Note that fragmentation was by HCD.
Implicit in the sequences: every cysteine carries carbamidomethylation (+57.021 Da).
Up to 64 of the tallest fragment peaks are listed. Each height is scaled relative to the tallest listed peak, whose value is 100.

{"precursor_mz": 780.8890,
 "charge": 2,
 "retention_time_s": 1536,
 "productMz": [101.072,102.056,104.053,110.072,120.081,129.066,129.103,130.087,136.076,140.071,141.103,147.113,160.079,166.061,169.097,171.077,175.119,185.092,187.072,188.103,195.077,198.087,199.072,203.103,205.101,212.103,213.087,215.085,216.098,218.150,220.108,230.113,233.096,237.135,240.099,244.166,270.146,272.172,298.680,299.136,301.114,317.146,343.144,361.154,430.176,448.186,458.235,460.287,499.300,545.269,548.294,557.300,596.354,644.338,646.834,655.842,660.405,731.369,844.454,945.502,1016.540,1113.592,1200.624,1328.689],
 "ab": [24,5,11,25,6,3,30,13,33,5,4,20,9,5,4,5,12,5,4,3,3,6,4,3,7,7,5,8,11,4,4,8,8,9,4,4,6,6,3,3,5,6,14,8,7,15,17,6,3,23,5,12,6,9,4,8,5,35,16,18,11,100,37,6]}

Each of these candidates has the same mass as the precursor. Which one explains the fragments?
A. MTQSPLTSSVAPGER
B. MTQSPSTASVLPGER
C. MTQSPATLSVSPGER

Answer: C, MTQSPATLSVSPGER. Counting the matched b and y ions gives 10 for A, 10 for B and 15 for C.

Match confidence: 99%
Peak annotations:
1113.592: y11
1200.624: y12
731.369: y7
101.072: imm. Q
545.269: y5
945.502: y9
458.235: y4
844.454: y8
448.186: b4
343.144: b3-H2O
175.119: y1
557.300: y11++
104.053: imm. M
216.098: internal QS
1016.540: y10
644.338: y6
215.085: b2-H2O
655.842: y13-H2O++
230.113: internal TQ
361.154: b3
233.096: b2
212.103: internal TQ-H2O
205.101: a2
430.176: b4-H2O
317.146: internal TQS
1328.689: y13
270.146: internal PAT
198.087: internal QS-H2O
185.092: internal SP
102.056: imm. E
548.294: y11-H2O++
169.097: internal PA
187.072: internal GE
141.103: internal PA-CO
299.136: internal TQS-H2O
188.103: internal QS-CO